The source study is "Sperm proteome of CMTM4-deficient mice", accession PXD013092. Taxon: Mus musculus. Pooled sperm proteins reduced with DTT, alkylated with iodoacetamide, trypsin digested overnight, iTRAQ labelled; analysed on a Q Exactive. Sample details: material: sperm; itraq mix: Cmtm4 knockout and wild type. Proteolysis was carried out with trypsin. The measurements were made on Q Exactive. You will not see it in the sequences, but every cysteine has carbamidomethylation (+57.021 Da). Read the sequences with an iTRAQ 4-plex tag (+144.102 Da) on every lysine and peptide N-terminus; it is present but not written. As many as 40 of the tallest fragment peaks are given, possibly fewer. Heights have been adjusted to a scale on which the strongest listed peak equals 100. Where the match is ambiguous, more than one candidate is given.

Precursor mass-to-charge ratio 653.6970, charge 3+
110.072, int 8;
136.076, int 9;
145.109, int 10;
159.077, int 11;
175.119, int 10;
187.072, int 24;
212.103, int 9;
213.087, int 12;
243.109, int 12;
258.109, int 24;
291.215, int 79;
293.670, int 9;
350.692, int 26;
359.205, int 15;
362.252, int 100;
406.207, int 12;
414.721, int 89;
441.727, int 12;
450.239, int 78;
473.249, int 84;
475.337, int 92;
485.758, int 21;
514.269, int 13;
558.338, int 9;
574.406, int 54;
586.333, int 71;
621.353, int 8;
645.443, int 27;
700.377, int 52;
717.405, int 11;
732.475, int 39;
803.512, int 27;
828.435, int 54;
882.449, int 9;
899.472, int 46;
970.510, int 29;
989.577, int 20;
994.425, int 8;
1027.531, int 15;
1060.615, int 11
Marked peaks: 291.215 y1, 362.252 y2, 475.337 y3, 574.406 y4, 645.443 y5, 732.475 y6, 803.512 y7, 989.577 y9, 1060.615 y10, 473.249 b3, 586.333 b4, 700.377 b5, 828.435 b6, 899.472 b7, 970.510 b8, 1027.531 b9, 621.353 y12-H2O 2+, 882.449 b7-NH3, 558.338 a4, 159.077 int. AS, 187.072 int. GE, 243.109 int. NQ, 258.109 int. EQ, 145.109 whole tag
Proposed peptide: AEQINQAAGEASAVLAK (confident)
Modifications: only the fixed ones | Elemental formula: C78[13C]6H143N23[15N]2O28 | Share of listed intensity explained: 73% | Bonds covered: 14 of 16 | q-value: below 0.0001 | Protein match: Stomatin-like protein 2, mitochondrial (Stoml2, Q99JB2) | Residues: 234-250 | Species: Mus musculus | Observed mass: 1958.069 Da